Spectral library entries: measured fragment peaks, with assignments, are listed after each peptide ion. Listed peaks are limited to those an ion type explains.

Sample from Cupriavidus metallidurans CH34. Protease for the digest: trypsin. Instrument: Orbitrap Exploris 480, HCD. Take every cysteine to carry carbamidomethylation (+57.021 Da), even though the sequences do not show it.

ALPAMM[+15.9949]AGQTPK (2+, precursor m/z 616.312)
129.102	42	y1-H2O
130.086	29	y1-NH3
147.112	40	y1
157.133	47	a2
185.129	13	b2
226.154	16	y2-H2O
244.165	100	y2
282.182	11	b3
440.211	12	y8 2+
492.252	22	y10-CH4SO 2+
524.254	32	y10 2+
601.331	21	y6
748.369	21	y7
815.407	20	y8-CH4SO
879.415	25	y8
886.447	17	y9-CH4SO
950.440	24	y9
Conf.: secure